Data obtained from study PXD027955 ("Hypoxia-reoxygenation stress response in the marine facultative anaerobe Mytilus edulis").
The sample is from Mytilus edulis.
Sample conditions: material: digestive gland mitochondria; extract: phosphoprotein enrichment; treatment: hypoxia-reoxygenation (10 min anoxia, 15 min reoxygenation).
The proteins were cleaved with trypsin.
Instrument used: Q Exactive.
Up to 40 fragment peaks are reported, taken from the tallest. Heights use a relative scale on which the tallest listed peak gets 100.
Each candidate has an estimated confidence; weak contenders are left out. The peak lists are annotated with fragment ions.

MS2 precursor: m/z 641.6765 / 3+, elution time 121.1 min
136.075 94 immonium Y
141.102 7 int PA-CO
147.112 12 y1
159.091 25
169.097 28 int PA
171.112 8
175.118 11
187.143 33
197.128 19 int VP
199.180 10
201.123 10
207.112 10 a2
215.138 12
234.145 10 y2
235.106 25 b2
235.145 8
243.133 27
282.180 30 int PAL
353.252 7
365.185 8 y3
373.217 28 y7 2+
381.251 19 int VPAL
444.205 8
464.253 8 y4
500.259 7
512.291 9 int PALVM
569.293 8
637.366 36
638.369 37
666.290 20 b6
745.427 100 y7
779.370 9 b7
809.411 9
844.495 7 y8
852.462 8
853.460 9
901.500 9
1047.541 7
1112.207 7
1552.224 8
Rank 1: YAIC[Carbamidomethyl]SAIAATGVPALVMSK
Conf.: very strong, 99%
PTMs: carbamidomethylation on C4 | Error: +3.7 ppm | Backbone bonds with an ion: 9 of 18 | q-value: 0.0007 | Stretches of unproven order: Y1-A2, I3-A6, A8-G11, P13-L15